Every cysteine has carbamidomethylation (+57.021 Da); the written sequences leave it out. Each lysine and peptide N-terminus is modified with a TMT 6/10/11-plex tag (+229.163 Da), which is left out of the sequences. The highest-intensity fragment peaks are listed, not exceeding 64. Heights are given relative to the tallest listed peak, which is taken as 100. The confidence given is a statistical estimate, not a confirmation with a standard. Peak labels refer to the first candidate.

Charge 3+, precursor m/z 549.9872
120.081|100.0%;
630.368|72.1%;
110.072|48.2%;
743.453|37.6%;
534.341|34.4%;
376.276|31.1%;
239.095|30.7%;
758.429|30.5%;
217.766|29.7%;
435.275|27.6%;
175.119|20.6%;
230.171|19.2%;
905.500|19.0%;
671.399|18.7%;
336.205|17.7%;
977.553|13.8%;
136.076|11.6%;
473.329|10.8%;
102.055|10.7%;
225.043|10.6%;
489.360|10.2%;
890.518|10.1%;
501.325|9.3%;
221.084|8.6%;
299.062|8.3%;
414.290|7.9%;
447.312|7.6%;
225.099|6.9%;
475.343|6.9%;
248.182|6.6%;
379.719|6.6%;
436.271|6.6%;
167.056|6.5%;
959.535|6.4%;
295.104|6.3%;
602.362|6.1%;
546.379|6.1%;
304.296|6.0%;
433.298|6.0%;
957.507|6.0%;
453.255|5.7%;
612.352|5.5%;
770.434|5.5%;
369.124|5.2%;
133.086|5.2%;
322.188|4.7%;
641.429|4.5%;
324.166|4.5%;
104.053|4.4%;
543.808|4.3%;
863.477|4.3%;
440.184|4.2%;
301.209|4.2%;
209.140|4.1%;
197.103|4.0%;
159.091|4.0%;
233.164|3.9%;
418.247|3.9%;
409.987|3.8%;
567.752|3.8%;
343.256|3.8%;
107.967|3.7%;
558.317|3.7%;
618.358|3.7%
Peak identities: {"Imm-F": 120.081, "b4": 630.368, "Imm-H": 110.072, "b5": 743.453, "y4": 534.341, "y6": 758.429, "y3": 435.275, "y1": 175.119, "tag ion": 230.171, "y7": 905.500, "y5": 671.399, "y5++": 336.205, "b7": 977.553, "a3": 473.329, "Imm-E": 102.055, "b6": 890.518, "b3": 501.325, "b2": 414.290, "internal SH": 225.099, "y6++": 379.719, "b7-H2O": 959.535, "y7++": 453.255, "b4-H2O": 612.352, "y2": 322.188, "internal SHV": 324.166, "b1": 301.209, "internal SH-CO": 197.103, "y3-NH3": 418.247}
Best match: ALSEIFSHVLFR [0.99]
Elemental formula: C75[13C]4H123N18[15N]O19 | Precursor error: +3.1 ppm | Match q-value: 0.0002 | Precursor neutral mass: 1646.940 Da | Order taken from the database: none

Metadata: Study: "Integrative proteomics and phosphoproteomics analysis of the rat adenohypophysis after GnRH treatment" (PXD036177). Sample from Rattus norvegicus. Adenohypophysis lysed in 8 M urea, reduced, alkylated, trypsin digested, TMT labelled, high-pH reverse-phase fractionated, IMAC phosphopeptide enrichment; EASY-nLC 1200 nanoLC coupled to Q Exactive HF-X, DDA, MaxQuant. Sample conditions: material: adenohypophysis; multiplexed conditions: negative control and GnRH (gonadorelin) treated. For digestion, trypsin was used. For these spectra the fragmentation method was HCD.